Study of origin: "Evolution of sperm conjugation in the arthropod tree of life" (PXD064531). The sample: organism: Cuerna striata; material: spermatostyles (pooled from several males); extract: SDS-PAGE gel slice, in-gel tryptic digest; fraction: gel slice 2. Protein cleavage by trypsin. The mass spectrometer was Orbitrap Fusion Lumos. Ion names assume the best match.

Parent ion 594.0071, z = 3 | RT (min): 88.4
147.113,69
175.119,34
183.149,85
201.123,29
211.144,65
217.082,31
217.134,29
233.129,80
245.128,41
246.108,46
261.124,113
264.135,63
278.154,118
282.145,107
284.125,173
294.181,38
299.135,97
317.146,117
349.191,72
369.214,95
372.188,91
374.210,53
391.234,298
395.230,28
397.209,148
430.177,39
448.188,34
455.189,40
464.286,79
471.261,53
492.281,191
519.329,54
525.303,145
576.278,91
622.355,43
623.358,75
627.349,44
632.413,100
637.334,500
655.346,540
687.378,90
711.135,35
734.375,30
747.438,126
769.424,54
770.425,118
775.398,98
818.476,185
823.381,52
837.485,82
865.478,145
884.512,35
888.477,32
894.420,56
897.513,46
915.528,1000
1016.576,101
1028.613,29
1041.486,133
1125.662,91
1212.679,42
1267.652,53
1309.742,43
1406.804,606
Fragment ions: 147.113 (y1), 294.181 (y2), 391.234 (y3), 519.329 (y4), 632.413 (y5), 747.438 (y6), 818.476 (y7), 915.528 (y8), 1028.613 (y9), 1125.662 (y10), 1309.742 (y12), 1406.804 (y13), 261.124 (b2), 374.210 (b3), 471.261 (b4), 655.346 (b6), 865.478 (b8), 897.513 (y8-H2O), 637.334 (b6-H2O), 233.129 (a2), 627.349 (a6), 837.485 (a8), 183.149 (int PL-CO), 211.144 (int PL), 217.134 (int PF-CO), 245.128 (int PF), 264.135 (int PPS-H2O), 282.145 (int PPS), 284.125 (int PAD), 395.230 (int LPPS), 397.209 (int LPAD), 492.281 (int PLPPS), 525.303 (int PADLK), 622.355 (int PADLKP)
Likeliest peptide: YPLPPSPLPADLKPFK, probability 0.99
Calculated monoisotopic mass: 1778.9971 Da | Error: +1.3 ppm | Share of listed intensity explained: 73% | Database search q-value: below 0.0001 | Source protein: Calponin-homology (CH) domain-containing protein (g.31663, A0A1B6FQG1) | Observed mass: 1778.999 Da